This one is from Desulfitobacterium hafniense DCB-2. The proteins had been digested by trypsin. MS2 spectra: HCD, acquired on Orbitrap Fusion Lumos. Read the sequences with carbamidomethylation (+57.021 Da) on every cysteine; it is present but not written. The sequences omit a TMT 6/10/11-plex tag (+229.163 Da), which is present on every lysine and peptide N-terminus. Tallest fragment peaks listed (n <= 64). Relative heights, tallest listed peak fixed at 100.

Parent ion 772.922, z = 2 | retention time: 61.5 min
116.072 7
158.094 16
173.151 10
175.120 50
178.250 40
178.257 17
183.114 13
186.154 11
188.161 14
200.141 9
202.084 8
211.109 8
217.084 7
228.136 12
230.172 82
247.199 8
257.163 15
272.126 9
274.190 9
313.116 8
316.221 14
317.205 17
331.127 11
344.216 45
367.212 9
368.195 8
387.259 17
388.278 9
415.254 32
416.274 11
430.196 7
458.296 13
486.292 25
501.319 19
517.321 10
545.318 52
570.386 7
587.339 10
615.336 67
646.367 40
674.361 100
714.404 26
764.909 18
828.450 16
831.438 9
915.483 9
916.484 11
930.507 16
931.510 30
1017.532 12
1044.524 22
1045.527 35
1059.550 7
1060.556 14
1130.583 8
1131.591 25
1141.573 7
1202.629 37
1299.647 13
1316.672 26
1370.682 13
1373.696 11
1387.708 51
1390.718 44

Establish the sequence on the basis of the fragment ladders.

Neutral mass 1543.829 Da (precursor m/z 772.922, 2+).

y ions in order from the C-terminus, measured from water plus a proton (19.018):
y1 175.120: +156.102 = R
y2 274.190: +99.070 = V
y4 501.319: +227.129 = a gap that fits A + R, or L/I + N, or Q + V (order open)
y(n) 831.438: +330.119 = an unassigned stretch
y(n) 930.507: +99.069 = V
y(n) 1059.550: +129.043 = E
y(n) 1130.583: +71.033 = A
Gap from the last y ion to MH+: 414.25 = a gap that fits A + N, or G + Q, after taking off the terminal +229.16 (order open)

b ions, from the N-terminus, starting at a proton (1.007):
b1 344.216: +343.209 = N with the terminal +229.16
b2 415.254: +71.038 = A
b3 486.292: +71.038 = A
b4 615.336: +129.044 = E
b5 714.404: +99.068 = V
b6 828.450: +114.046 = N
b7 915.483: +87.033 = S
b8 1044.524: +129.041 = E

Sequence with mass gaps: NAAEVNSE(227.129 Da)VR.

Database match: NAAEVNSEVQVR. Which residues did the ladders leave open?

The gap of 227.129 is VQ, calculated 227.127.
The whole peptide comes to 1543.816 Da, against 1543.829 measured.

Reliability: high
Peak labels: intact tag = 230.172; b4 = 615.336; y1 = 175.120; b1 = 344.216; b2 = 415.254; b5 = 714.404; b3 = 486.292; b8 = 1044.524; y4 = 501.319; a2 = 387.259; b6 = 828.450; y1-NH3 = 158.094; y8 = 930.507; y2-NH3 = 257.163; a1 = 316.221; a3 = 458.296; int. NSE = 331.127; b7 13C = 916.484; a4 = 587.339; b7 = 915.483; int. AAE = 272.126; y7 = 831.438; y2 = 274.190; int. NSE-H2O = 313.116; y10 = 1130.583; int. EVNS = 430.196; y9 = 1059.550